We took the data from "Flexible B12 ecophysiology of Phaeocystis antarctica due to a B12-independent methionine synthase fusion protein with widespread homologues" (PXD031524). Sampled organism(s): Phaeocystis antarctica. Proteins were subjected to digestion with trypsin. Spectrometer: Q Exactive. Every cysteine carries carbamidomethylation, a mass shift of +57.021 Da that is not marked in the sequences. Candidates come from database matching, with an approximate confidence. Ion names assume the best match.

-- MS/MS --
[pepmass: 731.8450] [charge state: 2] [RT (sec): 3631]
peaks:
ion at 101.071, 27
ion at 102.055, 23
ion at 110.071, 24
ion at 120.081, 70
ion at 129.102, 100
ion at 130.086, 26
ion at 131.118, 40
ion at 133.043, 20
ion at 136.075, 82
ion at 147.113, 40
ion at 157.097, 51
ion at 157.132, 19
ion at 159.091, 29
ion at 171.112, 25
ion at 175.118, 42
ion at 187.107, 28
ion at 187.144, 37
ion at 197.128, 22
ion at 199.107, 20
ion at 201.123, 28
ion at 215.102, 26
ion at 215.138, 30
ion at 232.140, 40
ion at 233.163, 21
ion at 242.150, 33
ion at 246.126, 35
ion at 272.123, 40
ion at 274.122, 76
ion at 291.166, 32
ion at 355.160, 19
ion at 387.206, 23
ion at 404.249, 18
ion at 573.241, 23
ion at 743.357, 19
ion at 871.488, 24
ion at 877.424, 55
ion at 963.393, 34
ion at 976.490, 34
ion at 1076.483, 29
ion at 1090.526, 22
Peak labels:
147.113 y1 +K
573.241 y4 +HCE
963.393 y8
1076.483 y9 +L
274.122 b2 +IC
387.206 b3 +I
129.102 y1-H2O
130.086 y1-NH3
246.126 a2
102.055 immonium E
110.071 immonium H
120.081 immonium F
133.043 immonium C(cam)
Candidate sequences:
  ICILGDAFHCEK - fairly confident
Mass error: +0.7 ppm; Matched intensity: 38%; Protein: Ribosomal protein (PANT1444_LOCUS17041, A0A7S0F5E8); Organism: Phaeocystis antarctica; Measured neutral mass: 1461.675 Da; Order not fixed by the main ion series: I1-C2, G5-F8, H9-E11